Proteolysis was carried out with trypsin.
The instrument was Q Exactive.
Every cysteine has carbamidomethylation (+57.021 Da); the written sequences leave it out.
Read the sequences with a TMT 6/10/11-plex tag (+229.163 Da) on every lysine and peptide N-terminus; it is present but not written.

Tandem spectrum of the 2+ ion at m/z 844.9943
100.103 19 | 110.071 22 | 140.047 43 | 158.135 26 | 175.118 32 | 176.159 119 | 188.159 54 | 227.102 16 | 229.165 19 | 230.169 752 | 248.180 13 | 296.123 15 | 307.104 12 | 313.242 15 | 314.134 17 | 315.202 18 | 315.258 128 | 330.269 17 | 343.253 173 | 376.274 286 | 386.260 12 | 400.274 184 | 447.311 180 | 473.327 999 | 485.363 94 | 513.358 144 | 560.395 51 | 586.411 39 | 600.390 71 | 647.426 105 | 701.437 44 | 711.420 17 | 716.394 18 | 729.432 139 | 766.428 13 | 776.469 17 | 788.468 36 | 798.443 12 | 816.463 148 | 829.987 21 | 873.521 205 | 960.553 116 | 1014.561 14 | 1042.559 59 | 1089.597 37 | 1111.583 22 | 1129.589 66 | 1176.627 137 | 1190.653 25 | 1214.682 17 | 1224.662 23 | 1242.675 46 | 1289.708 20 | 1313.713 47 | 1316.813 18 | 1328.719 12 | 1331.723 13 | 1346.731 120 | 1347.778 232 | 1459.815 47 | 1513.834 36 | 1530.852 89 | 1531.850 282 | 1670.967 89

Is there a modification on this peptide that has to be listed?
The answer is no.

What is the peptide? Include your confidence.
IGISESPESIAK
Est. probability: 99%
Lower-ranked matches: none

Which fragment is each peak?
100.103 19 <n/a> | 110.071 22 <n/a> | 140.047 43 <n/a> | 158.135 26 <n/a> | 175.118 32 <n/a> | 176.159 119 <n/a> | 188.159 54 <n/a> | 227.102 16 <PE internal> | 229.165 19 <n/a> | 230.169 752 <whole tag> | 248.180 13 <n/a> | 296.123 15 <ESP-H2O internal> | 307.104 12 <n/a> | 313.242 15 <n/a> | 314.134 17 <ESP internal> | 315.202 18 <n/a> | 315.258 128 <a1> | 330.269 17 <n/a> | 343.253 173 <b1> | 376.274 286 <y1> | 386.260 12 <n/a> | 400.274 184 <b2> | 447.311 180 <y2> | 473.327 999 <n/a> | 485.363 94 <a3> | 513.358 144 <b3> | 560.395 51 <y3> | 586.411 39 <n/a> | 600.390 71 <b4> | 647.426 105 <y4> | 701.437 44 <a5> | 711.420 17 <b5-H2O> | 716.394 18 <n/a> | 729.432 139 <b5> | 766.428 13 <n/a> | 776.469 17 <y5> | 788.468 36 <a6> | 798.443 12 <n/a> | 816.463 148 <b6> | 829.987 21 <n/a> | 873.521 205 <y6> | 960.553 116 <y7> | 1014.561 14 <a8> | 1042.559 59 <b8> | 1089.597 37 <y8> | 1111.583 22 <b9-H2O> | 1129.589 66 <b9> | 1176.627 137 <y9> | 1190.653 25 <n/a> | 1214.682 17 <a10> | 1224.662 23 <b10-H2O> | 1242.675 46 <b10> | 1289.708 20 <y10> | 1313.713 47 <b11> | 1316.813 18 <n/a> | 1328.719 12 <y11-H2O> | 1331.723 13 <n/a> | 1346.731 120 <y11> | 1347.778 232 <n/a> | 1459.815 47 <n/a> | 1513.834 36 <n/a> | 1530.852 89 <n/a> | 1531.850 282 <n/a> | 1670.967 89 <n/a>

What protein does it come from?
Phenylalanine--tRNA ligase beta subunit (NEMVEDRAFT_v1g188942, A7SEN4), residues 311 to 322.

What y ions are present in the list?
y1, y2, y3, y4, y5, y6, y7, y8, y9, y10 and y11.

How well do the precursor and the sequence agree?
Expected m/z 844.9954; deviation -1.3 ppm.

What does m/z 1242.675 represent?
What appears at m/z 1242.675 is b10, namely the first 10 residues (IGISESPESI), charge 1+.